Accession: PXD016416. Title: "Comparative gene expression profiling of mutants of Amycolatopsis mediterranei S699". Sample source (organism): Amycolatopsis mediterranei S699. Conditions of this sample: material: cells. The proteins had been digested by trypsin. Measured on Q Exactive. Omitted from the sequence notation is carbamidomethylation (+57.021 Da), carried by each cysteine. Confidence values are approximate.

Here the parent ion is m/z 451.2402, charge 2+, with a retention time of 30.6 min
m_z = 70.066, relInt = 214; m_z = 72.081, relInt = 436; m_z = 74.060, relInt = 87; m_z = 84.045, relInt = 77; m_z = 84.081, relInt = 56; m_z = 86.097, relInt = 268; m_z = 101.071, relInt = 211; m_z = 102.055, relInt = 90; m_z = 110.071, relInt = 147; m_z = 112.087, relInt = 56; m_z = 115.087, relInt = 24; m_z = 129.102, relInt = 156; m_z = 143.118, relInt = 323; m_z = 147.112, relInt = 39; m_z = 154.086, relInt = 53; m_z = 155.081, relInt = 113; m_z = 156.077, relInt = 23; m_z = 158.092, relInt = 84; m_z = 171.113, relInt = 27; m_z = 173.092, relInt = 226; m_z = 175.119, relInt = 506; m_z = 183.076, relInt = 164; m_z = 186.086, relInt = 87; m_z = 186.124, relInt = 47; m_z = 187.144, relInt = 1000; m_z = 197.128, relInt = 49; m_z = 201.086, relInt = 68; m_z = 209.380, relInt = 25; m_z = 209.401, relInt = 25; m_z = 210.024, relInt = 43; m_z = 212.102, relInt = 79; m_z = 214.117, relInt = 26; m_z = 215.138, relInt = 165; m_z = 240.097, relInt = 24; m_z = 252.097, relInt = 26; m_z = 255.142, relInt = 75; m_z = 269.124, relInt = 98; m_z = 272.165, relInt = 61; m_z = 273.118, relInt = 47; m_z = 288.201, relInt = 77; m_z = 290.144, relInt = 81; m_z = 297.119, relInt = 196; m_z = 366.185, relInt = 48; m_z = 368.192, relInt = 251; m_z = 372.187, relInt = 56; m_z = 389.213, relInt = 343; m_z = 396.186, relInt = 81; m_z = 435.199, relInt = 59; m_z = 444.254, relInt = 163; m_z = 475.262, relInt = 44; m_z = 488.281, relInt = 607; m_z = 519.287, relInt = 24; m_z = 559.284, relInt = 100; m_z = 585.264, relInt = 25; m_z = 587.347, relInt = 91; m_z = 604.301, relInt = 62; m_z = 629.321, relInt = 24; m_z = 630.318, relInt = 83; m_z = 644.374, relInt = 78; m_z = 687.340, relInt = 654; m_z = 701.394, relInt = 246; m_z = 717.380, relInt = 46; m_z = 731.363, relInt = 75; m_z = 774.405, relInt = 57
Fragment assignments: 175.119 (y1) | 290.144 (y2) | 389.213 (y3) | 488.281 (y4) | 587.347 (y5) | 644.374 (y6) | 701.394 (y7) | 201.086 (b2) | 158.092 (y1-NH3) | 273.118 (y2-NH3) | 372.187 (y3-NH3) | 183.076 (b2-H2O) | 240.097 (b3-H2O) | 297.119 (b4-H2O) | 396.186 (b5-H2O) | 102.055 (a1) | 173.092 (a2) | 186.086 (int(AGG)) | 214.117 (int(GGV)) | 72.081 (Imm-V) | 84.045 (Imm-E-H2O) | 112.087 (Imm-R-NH3)
Sequences that fit:
1) EAGGVVVDR (0.99)
Molecular formula: C37H64N12O14 | Share of listed intensity explained: 41% | Protein's organism: Amycolatopsis mediterranei | Neutral mass: 900.466 Da | Order taken from the database: E1-A2